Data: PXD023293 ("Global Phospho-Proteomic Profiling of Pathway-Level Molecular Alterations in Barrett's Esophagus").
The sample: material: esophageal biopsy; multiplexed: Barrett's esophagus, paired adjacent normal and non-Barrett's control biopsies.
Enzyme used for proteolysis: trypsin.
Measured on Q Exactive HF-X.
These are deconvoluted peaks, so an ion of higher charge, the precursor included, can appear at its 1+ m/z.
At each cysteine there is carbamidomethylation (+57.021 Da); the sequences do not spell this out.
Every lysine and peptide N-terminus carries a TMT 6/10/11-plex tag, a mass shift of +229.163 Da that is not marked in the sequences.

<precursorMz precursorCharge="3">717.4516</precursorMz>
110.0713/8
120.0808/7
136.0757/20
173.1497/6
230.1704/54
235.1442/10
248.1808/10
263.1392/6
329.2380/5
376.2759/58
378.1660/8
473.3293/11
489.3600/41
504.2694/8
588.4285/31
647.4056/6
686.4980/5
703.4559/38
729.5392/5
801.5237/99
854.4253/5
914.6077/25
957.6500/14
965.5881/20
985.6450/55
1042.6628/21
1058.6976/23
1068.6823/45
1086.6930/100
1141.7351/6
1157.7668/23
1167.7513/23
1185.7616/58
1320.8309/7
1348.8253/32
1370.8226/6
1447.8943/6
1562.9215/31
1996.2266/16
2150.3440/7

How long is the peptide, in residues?
It has 13 residues.

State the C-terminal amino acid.
Residue: lysine (K).

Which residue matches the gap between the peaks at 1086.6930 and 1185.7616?
The distance between the peaks is 99.0686, which fits the residue mass of valine (V), 99.0684.

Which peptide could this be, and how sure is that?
{"VKDLATVYVDVLK": 0.99}

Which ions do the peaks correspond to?
ion	m/z
b6+	1086.6930
b3+	801.5237
b7+	1185.7616
y1+	376.2759
b5+	985.6450
tag ion	230.1704
b6-H2O+	1068.6823
y2+	489.3600
y4+	703.4559
b8+	1348.8253
y3+	588.4285
b10+	1562.9215
b4+	914.6077
a7+	1157.7668
b7-H2O+	1167.7513
a6+	1058.6976
imm(Y)	136.0757
y6+	965.5881
a5+	957.6500
int(VY-CO)	235.1442
int(YVD)	378.1660
a8+	1320.8309
p+	2150.3440
int(VY)	263.1392
b9+	1447.8943
b2+	686.4980
b1+	329.2380

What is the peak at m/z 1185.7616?
Assignment for m/z 1185.7616: b7+, i.e. the first 7 residues (VKDLATV), charge 1+.

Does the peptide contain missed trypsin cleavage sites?
Yes: after K2 (1 in all).

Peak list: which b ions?
b1, b2, b3, b4, b5, b6, b7, b8, b9 and b10.